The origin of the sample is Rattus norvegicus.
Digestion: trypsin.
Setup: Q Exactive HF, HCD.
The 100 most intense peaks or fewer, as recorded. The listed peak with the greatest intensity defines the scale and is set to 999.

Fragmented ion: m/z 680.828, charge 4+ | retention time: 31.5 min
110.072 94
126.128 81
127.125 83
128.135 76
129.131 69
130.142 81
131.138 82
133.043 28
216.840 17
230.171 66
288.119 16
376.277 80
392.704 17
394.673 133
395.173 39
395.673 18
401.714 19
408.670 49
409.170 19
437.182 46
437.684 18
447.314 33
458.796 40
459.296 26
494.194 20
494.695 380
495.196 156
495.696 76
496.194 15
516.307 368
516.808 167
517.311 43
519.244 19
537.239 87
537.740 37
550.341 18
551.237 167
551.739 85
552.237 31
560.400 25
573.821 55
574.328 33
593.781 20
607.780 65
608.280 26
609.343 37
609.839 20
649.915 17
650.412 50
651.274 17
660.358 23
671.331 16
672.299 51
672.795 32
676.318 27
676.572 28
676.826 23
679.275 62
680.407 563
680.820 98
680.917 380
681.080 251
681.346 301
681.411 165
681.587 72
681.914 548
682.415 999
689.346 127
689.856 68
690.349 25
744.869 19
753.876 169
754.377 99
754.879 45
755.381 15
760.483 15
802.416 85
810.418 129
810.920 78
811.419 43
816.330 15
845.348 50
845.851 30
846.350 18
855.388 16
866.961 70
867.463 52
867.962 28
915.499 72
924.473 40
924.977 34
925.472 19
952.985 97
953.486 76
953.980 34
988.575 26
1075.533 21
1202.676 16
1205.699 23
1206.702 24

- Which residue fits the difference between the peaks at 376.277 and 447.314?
  They sit 71.037 apart, and that matches alanine (A) (residue mass 71.037).

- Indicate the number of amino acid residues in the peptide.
  It has 19 residues.

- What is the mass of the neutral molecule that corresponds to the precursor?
  It is 2719.283 Da, since (m/z − 1.00728) × 4 gives that value.

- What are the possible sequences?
  (tmt)-EC(cam)C(cam)HGDLLEC(cam)ADDRAELAK(tmt)
ID confidence: 99%

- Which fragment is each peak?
    376.277 y1+
  447.314 y2+
  560.400 y3+
  760.483 y5+
  458.796 y6++
  516.307 y7++
  573.821 y8++
  609.343 y9++
  753.876 y11++
  810.418 y12++
  866.961 y13++
  924.473 y14++
  952.985 y15++
  519.244 b2+
  816.330 b4+
  408.670 b4++
  437.182 b5++
  494.695 b6++
  551.237 b7++
  607.780 b8++
  672.299 b9++
  845.348 b12++
  744.869 y11-H2O++
  651.274 a3+
  676.318 prec-H2O++++
  676.572 prec-NH3++++
  110.072 imm H
  133.043 imm C(cam)
  230.171 tag ion
  126.128 reporter ion
  127.125 reporter ion
  128.135 reporter ion
  129.131 reporter ion
  130.142 reporter ion
  131.138 reporter ion
  409.170 b4++ isotope
  437.684 b5++ isotope
  459.296 y6++ isotope
  495.196 b6++ isotope
  495.696 b6++ 2nd isotope
  496.194 b6++ 3rd isotope
  516.808 y7++ isotope
  517.311 y7++ 2nd isotope
  551.739 b7++ isotope
  552.237 b7++ 2nd isotope
  608.280 b8++ isotope
  672.795 b9++ isotope
  676.826 prec-NH3++++ isotope
  754.377 y11++ isotope
  754.879 y11++ 2nd isotope
  755.381 y11++ 3rd isotope
  810.920 y12++ isotope
  811.419 y12++ 2nd isotope
  845.851 b12++ isotope
  846.350 b12++ 2nd isotope
  867.463 y13++ isotope
  867.962 y13++ 2nd isotope
  924.977 y14++ isotope
  925.472 y14++ 2nd isotope
  953.486 y15++ isotope
  953.980 y15++ 2nd isotope

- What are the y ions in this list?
  y1, y2, y3, y5, y6, y7, y8, y9, y11, y12, y13, y14 and y15.

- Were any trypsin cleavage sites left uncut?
  Cleavage did not occur after R14; the total is 1.

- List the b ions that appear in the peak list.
  b2, b4, b5, b6, b7, b8, b9 and b12.